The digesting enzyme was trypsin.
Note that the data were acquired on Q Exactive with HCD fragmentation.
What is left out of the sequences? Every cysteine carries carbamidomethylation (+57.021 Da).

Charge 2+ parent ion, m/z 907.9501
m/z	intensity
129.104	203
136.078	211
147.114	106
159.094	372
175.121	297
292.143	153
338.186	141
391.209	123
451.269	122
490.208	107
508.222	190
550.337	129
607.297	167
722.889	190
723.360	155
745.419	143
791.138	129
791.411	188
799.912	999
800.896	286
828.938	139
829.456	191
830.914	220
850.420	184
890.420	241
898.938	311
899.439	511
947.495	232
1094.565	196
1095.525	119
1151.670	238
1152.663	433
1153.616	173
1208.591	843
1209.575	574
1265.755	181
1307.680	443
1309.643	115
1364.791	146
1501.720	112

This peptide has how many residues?
A total of 17 residues.

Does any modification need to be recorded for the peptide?
None.

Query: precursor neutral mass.
It is 1813.886 Da, since (m/z − 1.00728) × 2 gives that value.

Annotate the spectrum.
175.12: y1 +R | 745.42: y7 | 947.50: y9 +SD | 1094.57: y10 +F | 1208.59: y11 +N | 1307.68: y12 +V | 799.91: y15^2+ +PGH | 850.42: y16^2+ +T | 508.22: b5 | 607.30: b6 +V | 791.41: y15-NH3^2+ | 490.21: b5-H2O | 898.94: p-H2O^2+ | 899.44: p-NH3^2+ | 292.14: int. PGH

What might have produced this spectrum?
DTPGHVNFSDEVTAGLR (very high)

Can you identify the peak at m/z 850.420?
The peak at m/z 850.420 belongs to y16^2+, i.e. the last 16 residues (TPGHVNFSDEVTAGLR), charge 2+.

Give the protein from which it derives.
116 kDa U5 small nuclear ribonucleoprotein component (EFTUD2, Q15029), residues 204 to 220.

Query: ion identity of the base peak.
The ion y15^2+ accounts for m/z 799.912: the last 15 residues (PGHVNFSDEVTAGLR), charge 2+.

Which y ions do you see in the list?
y1, y7, y9, y10, y11, y12, y15 and y16.